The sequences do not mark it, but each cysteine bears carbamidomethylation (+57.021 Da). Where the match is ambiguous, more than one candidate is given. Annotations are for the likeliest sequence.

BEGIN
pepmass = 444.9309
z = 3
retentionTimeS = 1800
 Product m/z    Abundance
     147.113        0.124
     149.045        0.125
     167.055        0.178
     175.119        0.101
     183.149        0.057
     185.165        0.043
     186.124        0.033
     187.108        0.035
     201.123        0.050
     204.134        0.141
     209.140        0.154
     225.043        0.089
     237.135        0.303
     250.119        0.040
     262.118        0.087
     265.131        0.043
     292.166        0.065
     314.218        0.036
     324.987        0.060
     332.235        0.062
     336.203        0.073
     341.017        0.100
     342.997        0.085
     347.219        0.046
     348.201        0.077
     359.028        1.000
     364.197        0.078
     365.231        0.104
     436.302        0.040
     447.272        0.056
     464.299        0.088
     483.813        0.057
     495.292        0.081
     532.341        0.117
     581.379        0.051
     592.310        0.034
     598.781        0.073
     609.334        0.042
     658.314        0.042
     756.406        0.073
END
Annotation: 147.113 y1; 204.134 y2; 332.235 y3; 495.292 y4; 609.334 y5; 756.406 y6; 365.231 b3; 464.299 b4; 186.124 y2-H2O; 187.108 y2-NH3; 314.218 y3-H2O; 592.310 y5-NH3; 347.219 b3-H2O; 348.201 b3-NH3; 447.272 b4-NH3; 436.302 a4; 336.203 int. VHV
Leading candidate: KVHVIFNYKGK
Est. probability: 99%
Modified residues: none | Molecular formula: C64H101N17O14 | Monoisotopic mass: 1331.7714 Da | Intensity explained: 28% | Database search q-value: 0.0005 | Neutral mass: 1331.771 Da

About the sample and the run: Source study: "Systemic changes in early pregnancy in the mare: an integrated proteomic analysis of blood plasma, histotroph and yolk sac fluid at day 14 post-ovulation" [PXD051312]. Sampled organism(s): Equus caballus. Proteolysis was carried out with trypsin. Peptides were fragmented with HCD.